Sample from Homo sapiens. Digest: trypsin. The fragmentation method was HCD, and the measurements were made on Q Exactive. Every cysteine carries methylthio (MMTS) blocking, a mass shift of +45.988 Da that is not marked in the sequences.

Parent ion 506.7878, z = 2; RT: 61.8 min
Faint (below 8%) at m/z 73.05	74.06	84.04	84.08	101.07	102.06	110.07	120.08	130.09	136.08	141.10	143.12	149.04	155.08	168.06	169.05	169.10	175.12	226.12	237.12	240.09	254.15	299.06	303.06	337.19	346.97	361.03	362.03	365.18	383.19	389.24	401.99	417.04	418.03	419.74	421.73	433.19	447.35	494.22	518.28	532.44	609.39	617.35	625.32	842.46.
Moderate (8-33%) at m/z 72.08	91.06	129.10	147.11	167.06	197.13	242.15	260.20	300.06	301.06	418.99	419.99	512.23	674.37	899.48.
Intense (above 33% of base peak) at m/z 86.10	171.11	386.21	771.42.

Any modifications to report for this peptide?
The answer is no.

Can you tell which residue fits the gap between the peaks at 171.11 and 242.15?
The residue mass of alanine (A) is 71.04, which matches the gap of 71.04.

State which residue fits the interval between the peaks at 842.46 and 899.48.
With a residue mass of 57.02, glycine (G) matches the gap of 57.02.

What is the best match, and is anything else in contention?
IGAPGVEEIK [0.99]

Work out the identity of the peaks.
- 72.08: imm. V
- 84.04: imm. E-H2O
- 84.08: imm. K-NH3
- 86.10: imm. L/I
- 102.06: imm. E
- 129.10: y1-H2O
- 130.09: y1-NH3
- 141.10: int(AP-CO)
- 143.12: a2
- 147.11: y1
- 155.08: int(PG)
- 169.10: int(AP)
- 171.11: b2
- 226.12: int(GAP)
- 242.15: b3
- 254.15: int(PGV)
- 260.20: y2
- 383.19: int(PGVE)
- 386.21: y7^2
- 389.24: y3
- 421.73: y8^2
- 512.23: int(PGVEE)
- 518.28: y4
- 617.35: y5
- 625.32: int(PGVEEI)
- 674.37: y6
- 771.42: y7
- 842.46: y8
- 899.48: y9